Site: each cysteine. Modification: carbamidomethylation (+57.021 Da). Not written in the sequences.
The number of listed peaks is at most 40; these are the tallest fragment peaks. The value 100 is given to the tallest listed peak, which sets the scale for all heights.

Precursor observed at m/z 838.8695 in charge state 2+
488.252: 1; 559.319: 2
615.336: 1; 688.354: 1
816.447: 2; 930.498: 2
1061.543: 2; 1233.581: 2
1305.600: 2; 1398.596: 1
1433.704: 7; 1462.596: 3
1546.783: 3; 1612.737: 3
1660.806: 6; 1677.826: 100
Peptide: TIM[Oxidation]FGPDKCGEDYK [0.40]; alternatively TIMFGP[Oxidation]DKCGEDYK [0.10]; alternatively another sequence or form [0.50]
Same sequence; the site is what is uncertain.
Fragment annotation under the best match:
1462.596 → y(12)
1398.596 → y(12)-CH4SO

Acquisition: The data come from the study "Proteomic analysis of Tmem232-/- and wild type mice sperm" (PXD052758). The biological source of the sample is Mus musculus. Experimental condition: material: sperm from caudal epididymis; time: 8 weeks old; multiplexed genotypes: Tmem232 knockout and wild type. Protease: trypsin. Instrument = timsTOF Pro. Fragments with a clear isotope pattern were recalculated as singly charged ions.